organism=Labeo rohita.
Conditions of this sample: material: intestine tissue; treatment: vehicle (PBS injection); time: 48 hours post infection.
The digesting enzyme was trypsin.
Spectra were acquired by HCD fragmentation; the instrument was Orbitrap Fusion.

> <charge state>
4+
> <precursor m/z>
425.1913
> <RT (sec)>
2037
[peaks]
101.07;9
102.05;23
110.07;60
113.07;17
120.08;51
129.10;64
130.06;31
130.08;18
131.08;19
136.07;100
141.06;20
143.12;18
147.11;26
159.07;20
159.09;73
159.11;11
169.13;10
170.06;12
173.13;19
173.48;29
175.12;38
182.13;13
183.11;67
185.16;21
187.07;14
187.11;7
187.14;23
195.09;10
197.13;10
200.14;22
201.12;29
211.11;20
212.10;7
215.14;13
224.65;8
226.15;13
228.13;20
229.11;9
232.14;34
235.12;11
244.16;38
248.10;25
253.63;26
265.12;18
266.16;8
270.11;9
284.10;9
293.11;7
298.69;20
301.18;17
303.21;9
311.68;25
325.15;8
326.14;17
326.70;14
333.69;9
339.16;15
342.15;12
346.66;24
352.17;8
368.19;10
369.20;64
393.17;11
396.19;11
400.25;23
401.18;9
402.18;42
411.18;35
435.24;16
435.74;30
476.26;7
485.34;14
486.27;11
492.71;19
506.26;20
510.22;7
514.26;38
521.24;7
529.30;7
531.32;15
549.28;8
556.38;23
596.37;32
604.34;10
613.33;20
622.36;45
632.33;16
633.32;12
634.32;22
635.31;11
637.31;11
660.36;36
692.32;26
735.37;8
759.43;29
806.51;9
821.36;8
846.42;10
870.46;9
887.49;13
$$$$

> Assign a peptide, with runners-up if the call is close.
QVDANWYEGEHHGR
ID confidence: 0.99

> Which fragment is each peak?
{"a1": 101.07, "Imm-E": 102.05, "Imm-H": 110.07, "Imm-Y": 136.07, "Imm-W": 159.09, "y1": 175.12, "a2": 200.14, "b2-17": 211.11, "b2": 228.13, "y2": 232.14, "y4^2": 253.63, "b3-18": 325.15, "y6^2": 346.66, "y3-17": 352.17, "y3": 369.20, "y13^4": 393.17, "b4-18": 396.19, "y7-18^2": 402.18, "y7^2": 411.18, "y8^2": 492.71, "y4": 506.26, "b5-18": 510.22, "y6": 692.32, "y7": 821.36}